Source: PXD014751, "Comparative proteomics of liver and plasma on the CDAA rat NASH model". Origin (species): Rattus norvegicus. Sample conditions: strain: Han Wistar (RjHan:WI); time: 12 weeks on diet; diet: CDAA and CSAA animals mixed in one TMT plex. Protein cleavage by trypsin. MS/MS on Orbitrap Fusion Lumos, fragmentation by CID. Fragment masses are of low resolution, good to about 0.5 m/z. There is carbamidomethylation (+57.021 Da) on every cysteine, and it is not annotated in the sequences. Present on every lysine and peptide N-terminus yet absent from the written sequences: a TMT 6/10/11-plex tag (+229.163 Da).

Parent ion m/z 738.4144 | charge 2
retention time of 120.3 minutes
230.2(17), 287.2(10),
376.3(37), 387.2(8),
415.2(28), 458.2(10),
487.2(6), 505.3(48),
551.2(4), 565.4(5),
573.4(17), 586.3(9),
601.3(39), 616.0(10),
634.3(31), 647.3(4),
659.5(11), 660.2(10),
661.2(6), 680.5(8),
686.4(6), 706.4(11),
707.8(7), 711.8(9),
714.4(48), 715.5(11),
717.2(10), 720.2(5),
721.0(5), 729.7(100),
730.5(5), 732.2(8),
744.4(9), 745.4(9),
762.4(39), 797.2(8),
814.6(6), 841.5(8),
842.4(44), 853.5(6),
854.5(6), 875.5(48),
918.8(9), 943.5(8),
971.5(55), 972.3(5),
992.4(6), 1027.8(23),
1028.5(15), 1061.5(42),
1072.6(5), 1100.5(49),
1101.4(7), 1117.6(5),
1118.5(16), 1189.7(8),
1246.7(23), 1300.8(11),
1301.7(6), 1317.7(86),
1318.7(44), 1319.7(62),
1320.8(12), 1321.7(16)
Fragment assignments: parent-H2O(2+) (729.7) | b6 (971.5) | b7 (1100.5) | b4 (714.4) | y5 (875.5) | y2 (505.3) | b5 (842.4) | y6 (1061.5) | b3 (601.3) | y4 (762.4) | y1 (376.3) | y3 (634.3) | b2 (415.2) | a3 (573.4) | b4 M+1 (715.5) | b1 (287.2) | y4-NH3 (745.4) | y7-H2O(2+) (586.3) | y4-H2O (744.4) | a6 (943.5) | a2 (387.2) | y7 (1189.7) | b7 M+1 (1101.4) | a4 (686.4) | y2-H2O (487.2) | a7 (1072.6) | b6 M+1 (972.3)
First choice: GQWLQEEK
Probability: 99%
Other candidates: none in contention
Mods: only the fixed ones
Chemical formula: C61[13C]8H108N14[15N]2O19
Calculated mass: 1474.8186 Da
Mass error: -2.9 ppm
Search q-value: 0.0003
Protein: Carbamoyl-phosphate synthase [ammonia], mitochondrial (Cps1, P07756)
Residues: 150-157
Peptide ends: one end was not made by the enzyme
Order not shown by the fragments: none